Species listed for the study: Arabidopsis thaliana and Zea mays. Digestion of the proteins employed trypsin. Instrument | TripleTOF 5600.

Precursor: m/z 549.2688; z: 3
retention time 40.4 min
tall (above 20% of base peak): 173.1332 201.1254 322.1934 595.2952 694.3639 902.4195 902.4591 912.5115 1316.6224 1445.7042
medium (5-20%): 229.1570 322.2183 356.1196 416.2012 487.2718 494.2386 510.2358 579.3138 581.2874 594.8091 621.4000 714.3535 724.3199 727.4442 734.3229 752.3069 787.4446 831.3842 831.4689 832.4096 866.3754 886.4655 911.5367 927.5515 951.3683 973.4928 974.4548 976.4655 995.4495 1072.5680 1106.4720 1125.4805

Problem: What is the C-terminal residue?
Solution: It is arginine (R).

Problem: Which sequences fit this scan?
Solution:
* SLEEDVAAHVTGDFR - 0.99

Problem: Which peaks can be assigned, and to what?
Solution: 173.1332 a2; 201.1254 b2; 322.1934 y2; 416.2012 y7(2+); 494.2386 y4; 595.2952 y5; 694.3639 y6; 714.3535 y13-H2O(2+); 902.4591 y8; 973.4928 y9; 1072.5680 y10; 1316.6224 y12; 1445.7042 y13